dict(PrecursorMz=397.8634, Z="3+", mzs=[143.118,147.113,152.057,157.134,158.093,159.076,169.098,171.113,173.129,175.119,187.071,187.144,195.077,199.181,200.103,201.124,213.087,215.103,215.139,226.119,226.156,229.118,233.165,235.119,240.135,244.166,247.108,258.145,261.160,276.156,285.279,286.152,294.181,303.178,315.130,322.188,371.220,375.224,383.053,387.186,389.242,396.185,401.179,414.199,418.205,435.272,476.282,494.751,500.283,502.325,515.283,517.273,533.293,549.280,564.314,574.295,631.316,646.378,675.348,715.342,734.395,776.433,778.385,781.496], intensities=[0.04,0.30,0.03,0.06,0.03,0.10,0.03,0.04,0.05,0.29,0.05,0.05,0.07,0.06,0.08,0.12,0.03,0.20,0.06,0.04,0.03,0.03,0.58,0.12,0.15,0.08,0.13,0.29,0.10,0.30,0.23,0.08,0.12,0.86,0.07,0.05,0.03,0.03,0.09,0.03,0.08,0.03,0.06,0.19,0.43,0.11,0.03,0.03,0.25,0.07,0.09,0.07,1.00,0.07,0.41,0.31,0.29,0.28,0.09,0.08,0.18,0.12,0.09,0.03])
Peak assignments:
175.119  y1+
303.178  y2+
418.205  y3+
517.273  y4+
574.295  y5+
631.316  y6+
778.385  y7+
215.103  b2+
414.199  b4+
158.093  y1-NH3+
286.152  y2-NH3+
401.179  y3-NH3+
396.185  b4-H2O+
258.145  a3+
315.130  internal DAQ
Possible peptides:
* VDAQFGGVDQR (prob. 99%)
Mods: none; Molecular formula: C50H78N16O18; Bond coverage: 8 of 10; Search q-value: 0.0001; Organism: Mus musculus; Precursor neutral mass: 1190.568 Da; Order not fixed by the main ion series: V1-D2, A3-Q4

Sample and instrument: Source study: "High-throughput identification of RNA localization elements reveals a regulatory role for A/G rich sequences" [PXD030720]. Species sampled: Mus musculus. Sample conditions: material: RNA pull-down eluate from differentiated neuronal cell lysate; extract: desthiobiotinylated RNA affinity purification. Cleavage enzyme: trypsin. Mass spectrometer used: Q Exactive HF. Fragment peaks have been charge-reduced to 1+ wherever their charge could be determined.